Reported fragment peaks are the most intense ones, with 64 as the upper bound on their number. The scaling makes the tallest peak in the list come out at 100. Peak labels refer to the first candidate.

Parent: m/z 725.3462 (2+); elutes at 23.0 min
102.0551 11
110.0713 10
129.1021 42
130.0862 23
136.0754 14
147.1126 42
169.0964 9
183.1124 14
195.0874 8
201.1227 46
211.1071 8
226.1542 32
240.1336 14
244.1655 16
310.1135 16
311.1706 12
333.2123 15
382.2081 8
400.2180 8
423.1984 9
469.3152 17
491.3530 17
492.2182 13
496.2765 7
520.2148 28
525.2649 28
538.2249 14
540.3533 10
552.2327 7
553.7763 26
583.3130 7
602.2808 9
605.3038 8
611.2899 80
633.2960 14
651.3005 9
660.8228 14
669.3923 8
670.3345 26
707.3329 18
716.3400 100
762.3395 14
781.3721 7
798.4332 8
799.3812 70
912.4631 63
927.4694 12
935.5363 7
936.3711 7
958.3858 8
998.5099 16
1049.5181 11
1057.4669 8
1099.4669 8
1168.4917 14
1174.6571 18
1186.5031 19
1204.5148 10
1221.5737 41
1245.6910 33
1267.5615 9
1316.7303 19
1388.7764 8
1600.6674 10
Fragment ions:
y1 +K	147.1126
y3 +SV	333.2123
y4 +Y	496.2765
y5 +S	583.3130
y6 +S	670.3345
y7 +E	799.3812
y8 +I	912.4631
y9 +H	1049.5181
y9++	525.2649
y10++ +G	553.7763
y11 +N[Deamidated]	1221.5737
y11++	611.2899
y12++ +V	660.8228
b5	538.2249
b11	1204.5148
y1-H2O	129.1021
y1-NH3	130.0862
y7-H2O	781.3721
y11-H2O++	602.2808
b2-H2O	211.1071
b5-H2O	520.2148
b6-H2O	633.2960
b7-H2O	762.3395
b10-H2O	1099.4669
b11-H2O	1186.5031
a1	102.0551
a2	201.1227
p-H2O++	716.3400
GH internal	195.0874
N[Deamidated]GH internal	310.1135
N[Deamidated]GHI internal	423.1984
immonium H	110.0713
immonium Y	136.0754
Best candidate: EVN[Deamidated]GHIESSYSVK
Probability correct: 0.99
Modifications: deamidation on N3
Share of listed intensity explained: 68%
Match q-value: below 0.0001
Protein: Branched-chain amino acid aminotransferase (SMACR_01473, A0A8S8ZVB6)
Position in protein: 23-35
Species: Sordaria macrospora
Residues whose order the peaks leave open: none

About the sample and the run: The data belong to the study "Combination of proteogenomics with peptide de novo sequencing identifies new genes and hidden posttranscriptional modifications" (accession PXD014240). Sample organism: Sordaria macrospora. The sample: strain: R19027 (wild type); genotype: wild type; genome: PRJNA391581; material: mycelium; time: 7 days; medium: BMM liquid medium; method: trypsin digestion, pH 8. For digestion, trypsin was used.